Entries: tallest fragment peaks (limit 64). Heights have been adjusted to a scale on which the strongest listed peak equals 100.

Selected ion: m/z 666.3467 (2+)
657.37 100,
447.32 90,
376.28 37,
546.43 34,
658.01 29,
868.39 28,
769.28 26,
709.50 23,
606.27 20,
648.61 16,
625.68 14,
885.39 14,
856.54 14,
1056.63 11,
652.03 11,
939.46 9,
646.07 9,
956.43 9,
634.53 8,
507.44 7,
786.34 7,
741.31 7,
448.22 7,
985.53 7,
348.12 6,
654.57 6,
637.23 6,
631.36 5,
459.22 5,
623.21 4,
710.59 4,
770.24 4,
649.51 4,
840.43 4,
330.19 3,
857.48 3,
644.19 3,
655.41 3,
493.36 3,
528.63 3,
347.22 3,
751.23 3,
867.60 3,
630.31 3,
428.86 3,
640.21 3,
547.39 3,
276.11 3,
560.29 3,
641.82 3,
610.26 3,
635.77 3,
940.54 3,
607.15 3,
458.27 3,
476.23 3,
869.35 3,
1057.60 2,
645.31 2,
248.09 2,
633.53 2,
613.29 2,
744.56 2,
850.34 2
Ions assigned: y(1) 376.28, y(2) 447.32, y(3) 546.43, y(4) 709.50, y(5) 856.54, y(6) 985.53, y(7) 1056.63, b(2) 276.11, b(3) 347.22, b(4) 476.23, b(5) 623.21, b(6) 786.34, b(7) 885.39, b(8) 956.43, b(3)-NH3 330.19, b(4)-H2O 458.27, b(4)-NH3 459.22, b(5)-NH3 606.27, b(6)-NH3 769.28, b(7)-NH3 868.39, b(8)-NH3 939.46, a(2) 248.09, precursor-H2O^2 657.37, y(3) iso1 547.39, b(5)-NH3 iso1 607.15, y(4) iso1 710.59, b(6)-NH3 iso1 770.24, b(7)-NH3 iso1 869.35, b(8)-NH3 iso1 940.54, y(7) iso1 1057.60
Likeliest peptide: QFAEM(ox)YVAK(tmt)
Confidence: firm
Modifications: oxidation on M5 and a TMT 6/10/11-plex tag on K9; Formula: C58[13C]4H95N12[15N]O17S; Intensity explained: 71%; Cleavages seen: 7 of 8; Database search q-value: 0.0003; Protein match: Elongation factor 2 (EEF2, P13639); Taxon: Homo sapiens; Order not fixed by the main ion series: Q1-F2

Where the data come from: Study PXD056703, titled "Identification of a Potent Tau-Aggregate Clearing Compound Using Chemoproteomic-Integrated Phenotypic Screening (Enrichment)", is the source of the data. The sample under study is from Homo sapiens. Cleavage enzyme: trypsin. Which instrument and fragmentation? Orbitrap Fusion Lumos and CID. The fragment scans are low resolution (about ±0.5 m/z).